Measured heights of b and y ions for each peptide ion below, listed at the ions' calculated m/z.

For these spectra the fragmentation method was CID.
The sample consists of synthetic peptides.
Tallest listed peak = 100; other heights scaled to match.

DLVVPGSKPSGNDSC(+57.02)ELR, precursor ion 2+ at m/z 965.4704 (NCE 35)
* 328.1867 ... 9 = b(3)
* 427.2551 ... 3 = b(4)
* 631.7933 ... 2 = y(11)++
* 633.8199 ... 1 = b(13)++
* 664.3083 ... 20 = y(5)
* 668.3614 ... 2 = b(7)
* 675.3093 ... 1 = y(12)++
* 703.8201 ... 2 = y(13)++
* 752.3464 ... 100 = y(14)++
* 779.3352 ... 2 = y(6)
* 801.8807 ... 26 = y(15)++
* 821.8725 ... 2 = b(16)++
* 851.4149 ... 4 = y(16)++
* 878.4146 ... 1 = b(17)++
* 893.5091 ... 2 = b(9)
* 907.9569 ... 15 = y(17)++
* 950.3996 ... 3 = y(8)
* 1037.5626 ... 2 = b(11)
* 1134.4844 ... 65 = y(10)
* 1151.6055 ... 1 = b(12)
* 1262.5793 ... 8 = y(11)
* 1266.6324 ... 10 = b(13)
* 1349.6115 ... 2 = y(12)
* 1406.6328 ... 4 = y(13)
* 1503.6857 ... 70 = y(14)
* 1602.7540 ... 2 = y(15)
* 1642.7377 ... 2 = b(16)

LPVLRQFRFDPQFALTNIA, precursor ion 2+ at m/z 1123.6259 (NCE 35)
* 579.3977 ... 1 = b(5)
* 636.8642 ... 9 = b(10)++
* 749.4192 ... 2 = y(7)
* 822.9541 ... 1 = b(13)++
* 858.4727 ... 2 = b(14)++
* 915.0147 ... 1 = b(15)++
* 969.0233 ... 3 = y(16)++
* 974.5306 ... 37 = y(9)
* 1010.6258 ... 4 = b(8)
* 1022.5600 ... 6 = b(17)++
* 1079.1021 ... 3 = b(18)++
* 1157.6942 ... 3 = b(9)
* 1272.7212 ... 100 = b(10)
* 1667.8540 ... 1 = y(14)

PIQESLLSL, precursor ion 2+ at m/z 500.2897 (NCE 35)
* 211.1441 ... 1 = b(2)
* 219.1339 ... 51 = y(2)
* 332.2180 ... 42 = y(3)
* 339.2027 ... 7 = b(3)
* 445.3021 ... 10 = y(4)
* 468.2453 ... 14 = b(4)
* 532.3341 ... 7 = y(5)
* 555.2773 ... 11 = b(5)
* 661.3767 ... 6 = y(6)
* 668.3614 ... 64 = b(6)
* 781.4454 ... 100 = b(7)
* 868.4775 ... 44 = b(8)

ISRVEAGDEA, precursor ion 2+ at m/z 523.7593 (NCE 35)
* 201.1234 ... 8 = b(2)
* 219.0975 ... 3 = y(2)
* 334.1245 ... 2 = y(3)
* 357.2245 ... 3 = b(3)
* 391.1460 ... 4 = y(4)
* 414.7141 ... 17 = b(8)++
* 423.7012 ... 1 = y(8)++
* 456.2929 ... 9 = b(4)
* 462.1831 ... 12 = y(5)
* 467.2173 ... 1 = y(9)++
* 479.2354 ... 100 = b(9)++
* 585.3355 ... 20 = b(5)
* 591.2256 ... 2 = y(6)
* 656.3726 ... 16 = b(6)
* 690.2941 ... 3 = y(7)
* 713.3940 ... 9 = b(7)
* 828.4210 ... 23 = b(8)
* 846.3952 ... 3 = y(8)
* 933.4272 ... 3 = y(9)
* 957.4636 ... 3 = b(9)

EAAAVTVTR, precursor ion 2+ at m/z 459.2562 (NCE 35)
* 175.1190 ... 2 = y(1)
* 201.0870 ... 2 = b(2)
* 272.1241 ... 3 = b(3)
* 276.1666 ... 14 = y(2)
* 323.6978 ... 2 = y(6)++
* 343.1612 ... 4 = b(4)
* 359.2163 ... 4 = y(7)++
* 375.2350 ... 14 = y(3)
* 394.7349 ... 2 = y(8)++
* 442.2296 ... 10 = b(5)
* 476.2827 ... 100 = y(4)
* 543.2773 ... 2 = b(6)
* 575.3511 ... 37 = y(5)
* 646.3882 ... 7 = y(6)
* 717.4254 ... 6 = y(7)

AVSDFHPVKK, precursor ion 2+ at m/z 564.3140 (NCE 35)
* 171.1128 ... 4 = b(2)
* 258.1448 ... 4 = b(3)
* 275.2078 ... 7 = y(2)
* 373.1718 ... 7 = b(4)
* 374.2762 ... 4 = y(3)
* 378.2318 ... 13 = y(6)++
* 427.2138 ... 2 = b(8)++
* 435.7452 ... 7 = y(7)++
* 471.3289 ... 57 = y(4)
* 479.2613 ... 100 = y(8)++
* 491.2613 ... 9 = b(9)++
* 520.2402 ... 9 = b(5)
* 528.7955 ... 15 = y(9)++
* 608.3879 ... 20 = y(5)
* 657.2991 ... 39 = b(6)
* 754.3519 ... 2 = b(7)
* 755.4563 ... 33 = y(6)
* 853.4203 ... 13 = b(8)
* 870.4832 ... 7 = y(7)
* 957.5153 ... 46 = y(8)
* 981.5153 ... 39 = b(9)

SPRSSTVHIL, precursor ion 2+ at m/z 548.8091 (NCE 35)
* 245.1860 ... 2 = y(2)
* 382.2449 ... 6 = y(3)
* 426.7198 ... 100 = b(8)++
* 428.2252 ... 3 = b(4)
* 483.2618 ... 70 = b(9)++
* 505.2931 ... 3 = y(9)++
* 715.3734 ... 18 = b(7)
* 852.4323 ... 8 = b(8)

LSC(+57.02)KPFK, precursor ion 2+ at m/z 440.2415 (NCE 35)
* 147.1128 ... 8 = y(1)
* 201.1234 ... 23 = b(2)
* 245.1281 ... 2 = b(4)++
* 294.1812 ... 6 = y(2)
* 340.1834 ... 56 = y(5)++
* 361.1540 ... 6 = b(3)
* 367.1887 ... 2 = b(6)++
* 383.6995 ... 100 = y(6)++
* 391.2340 ... 35 = y(3)
* 489.2490 ... 5 = b(4)
* 519.3289 ... 18 = y(4)
* 586.3018 ... 3 = b(5)
* 679.3596 ... 91 = y(5)
* 733.3702 ... 29 = b(6)
* 766.3916 ... 52 = y(6)